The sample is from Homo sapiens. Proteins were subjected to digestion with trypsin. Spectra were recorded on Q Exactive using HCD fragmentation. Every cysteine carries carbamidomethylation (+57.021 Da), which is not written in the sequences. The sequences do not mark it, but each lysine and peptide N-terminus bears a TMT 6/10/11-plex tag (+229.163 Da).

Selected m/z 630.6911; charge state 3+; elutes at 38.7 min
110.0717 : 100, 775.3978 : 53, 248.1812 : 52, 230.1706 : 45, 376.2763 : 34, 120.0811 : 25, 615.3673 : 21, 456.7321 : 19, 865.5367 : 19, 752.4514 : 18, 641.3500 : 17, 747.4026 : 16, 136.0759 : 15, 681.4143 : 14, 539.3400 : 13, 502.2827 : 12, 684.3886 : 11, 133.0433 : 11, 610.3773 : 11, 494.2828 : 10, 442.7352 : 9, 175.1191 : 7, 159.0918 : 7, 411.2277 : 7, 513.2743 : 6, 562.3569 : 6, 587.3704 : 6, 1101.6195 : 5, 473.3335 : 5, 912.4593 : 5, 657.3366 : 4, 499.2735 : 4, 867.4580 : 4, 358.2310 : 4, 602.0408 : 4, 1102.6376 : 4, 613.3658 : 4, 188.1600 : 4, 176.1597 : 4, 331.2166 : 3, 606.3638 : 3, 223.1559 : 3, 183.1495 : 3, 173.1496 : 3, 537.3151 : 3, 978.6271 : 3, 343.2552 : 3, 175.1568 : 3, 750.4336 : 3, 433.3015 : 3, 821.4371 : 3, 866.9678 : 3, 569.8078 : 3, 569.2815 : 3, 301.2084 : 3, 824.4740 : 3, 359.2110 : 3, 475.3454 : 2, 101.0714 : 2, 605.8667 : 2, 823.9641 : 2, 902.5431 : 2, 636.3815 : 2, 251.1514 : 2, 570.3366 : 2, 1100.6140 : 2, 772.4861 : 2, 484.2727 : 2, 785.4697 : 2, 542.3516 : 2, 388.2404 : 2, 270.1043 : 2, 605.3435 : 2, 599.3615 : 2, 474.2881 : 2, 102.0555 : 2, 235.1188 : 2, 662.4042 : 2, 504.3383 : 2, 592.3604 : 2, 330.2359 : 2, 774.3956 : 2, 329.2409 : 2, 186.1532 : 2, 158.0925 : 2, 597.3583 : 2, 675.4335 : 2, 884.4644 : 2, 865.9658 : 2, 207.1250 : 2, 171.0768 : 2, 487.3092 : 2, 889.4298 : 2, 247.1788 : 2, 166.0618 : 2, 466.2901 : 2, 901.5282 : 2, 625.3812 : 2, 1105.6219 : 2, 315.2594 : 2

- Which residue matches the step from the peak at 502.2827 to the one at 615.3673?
  The two peaks differ by 113.0846; this matches leucine or isoleucine (L/I), residue mass 113.0841.

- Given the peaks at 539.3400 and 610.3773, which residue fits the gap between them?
  A difference of 71.0373 is observed; it matches alanine (A), residue mass 71.0371.

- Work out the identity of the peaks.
  376.2763 (y1); 539.3400 (y2); 610.3773 (y3); 681.4143 (y4); 752.4514 (y5); 865.5367 (y6); 978.6271 (y7); 301.2084 (b1); 358.2310 (b2); 502.2827 (b4); 615.3673 (b5); 775.3978 (b6); 912.4593 (b7); 456.7321 (b7 2+); 513.2743 (b8 2+); 484.2727 (b4-H2O); 597.3583 (b5-H2O); 330.2359 (a2); 474.2881 (a4); 587.3704 (a5); 747.4026 (a6); 884.4644 (a7); 223.1559 (int(HI-CO)); 251.1514 (int(HI)); 110.0717 (Imm-H); 133.0433 (Imm-C(cam)); 136.0759 (Imm-Y); 230.1706 (whole tag)

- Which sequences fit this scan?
  AGGSLCHILAAAYK
How sure: 90%

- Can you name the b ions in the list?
  b1, b2, b4, b5, b6, b7 and b8.

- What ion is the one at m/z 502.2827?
  m/z 502.2827 is b4: the first 4 residues (AGGS), charge 1+.

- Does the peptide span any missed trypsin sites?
  No, none.